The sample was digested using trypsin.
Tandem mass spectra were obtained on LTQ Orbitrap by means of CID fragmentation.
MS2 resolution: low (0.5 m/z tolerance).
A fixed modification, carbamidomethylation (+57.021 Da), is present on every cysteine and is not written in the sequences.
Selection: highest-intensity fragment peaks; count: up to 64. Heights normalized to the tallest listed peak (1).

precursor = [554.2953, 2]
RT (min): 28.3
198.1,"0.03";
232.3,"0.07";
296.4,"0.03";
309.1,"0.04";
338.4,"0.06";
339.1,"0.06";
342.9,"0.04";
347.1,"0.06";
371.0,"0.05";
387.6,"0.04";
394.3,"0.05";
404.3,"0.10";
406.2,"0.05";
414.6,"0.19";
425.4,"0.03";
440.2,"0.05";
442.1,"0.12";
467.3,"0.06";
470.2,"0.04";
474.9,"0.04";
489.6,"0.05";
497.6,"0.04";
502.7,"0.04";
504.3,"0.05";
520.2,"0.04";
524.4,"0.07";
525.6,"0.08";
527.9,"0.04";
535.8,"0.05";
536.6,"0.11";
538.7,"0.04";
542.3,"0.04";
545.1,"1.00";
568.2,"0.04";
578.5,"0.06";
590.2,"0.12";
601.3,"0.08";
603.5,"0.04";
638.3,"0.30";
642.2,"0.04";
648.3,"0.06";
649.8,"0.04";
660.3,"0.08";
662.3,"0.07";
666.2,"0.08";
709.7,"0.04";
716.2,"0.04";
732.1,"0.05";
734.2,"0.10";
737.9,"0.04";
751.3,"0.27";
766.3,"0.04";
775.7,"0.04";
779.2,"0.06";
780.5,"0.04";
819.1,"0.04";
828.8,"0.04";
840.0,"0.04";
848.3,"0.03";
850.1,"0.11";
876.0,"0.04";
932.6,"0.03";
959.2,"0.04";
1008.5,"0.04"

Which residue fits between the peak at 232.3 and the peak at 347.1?
A residue mass of 115.0, that of aspartate (D), matches the observed gap of 114.8.

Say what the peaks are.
{"y2": 232.3, "b4-H2O": 339.1, "y3": 347.1, "y4": 404.3, "b5": 470.2, "precursor-H2O++": 545.1, "y6": 638.3, "y7-NH3": 734.2, "y7": 751.3, "y10": 1008.5}

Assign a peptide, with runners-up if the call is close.
VGTVISFGDGR
Probability: 99%

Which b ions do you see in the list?
b5.

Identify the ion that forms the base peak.
You are looking at precursor-H2O++ at m/z 545.1, which corresponds to the whole peptide after loss of water.